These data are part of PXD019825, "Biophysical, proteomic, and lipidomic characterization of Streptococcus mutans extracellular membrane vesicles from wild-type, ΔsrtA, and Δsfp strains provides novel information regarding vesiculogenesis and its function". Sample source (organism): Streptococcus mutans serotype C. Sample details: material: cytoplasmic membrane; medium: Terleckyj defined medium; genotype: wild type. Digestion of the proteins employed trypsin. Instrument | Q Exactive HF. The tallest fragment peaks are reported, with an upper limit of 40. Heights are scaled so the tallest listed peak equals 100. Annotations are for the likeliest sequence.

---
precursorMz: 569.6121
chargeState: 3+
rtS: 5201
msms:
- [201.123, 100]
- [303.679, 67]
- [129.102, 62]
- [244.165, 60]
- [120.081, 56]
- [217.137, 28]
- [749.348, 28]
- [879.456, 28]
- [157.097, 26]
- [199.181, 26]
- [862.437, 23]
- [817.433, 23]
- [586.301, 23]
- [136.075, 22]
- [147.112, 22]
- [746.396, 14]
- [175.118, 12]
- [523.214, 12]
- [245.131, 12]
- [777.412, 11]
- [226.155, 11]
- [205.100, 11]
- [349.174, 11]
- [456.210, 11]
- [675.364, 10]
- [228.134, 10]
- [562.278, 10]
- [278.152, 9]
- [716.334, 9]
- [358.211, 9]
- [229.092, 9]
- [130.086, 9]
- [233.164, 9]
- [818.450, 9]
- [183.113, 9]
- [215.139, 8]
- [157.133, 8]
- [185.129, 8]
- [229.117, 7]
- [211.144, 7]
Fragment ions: [(147.112, "y1"), (244.165, "y2"), (749.348, "y6"), (862.437, "y7"), (245.131, "b2"), (358.211, "b3"), (586.301, "b5"), (129.102, "y1-H2O"), (130.086, "y1-NH3"), (226.155, "y2-H2O"), (456.210, "y4-NH3"), (217.137, "a2"), (120.081, "Imm-F")]
Best candidate: MLINNMQLFEDNPK, high
Mods: none; Mass error: -1.3 ppm; Bond coverage: 7 of 13; From protein: Insulinase family protein (IGS65_007540, A0AAX1K1J2); Residues: 350-363; Measured neutral mass: 1705.814 Da; Order not shown by the fragments: M1-L2, M6-Q7, F9-N12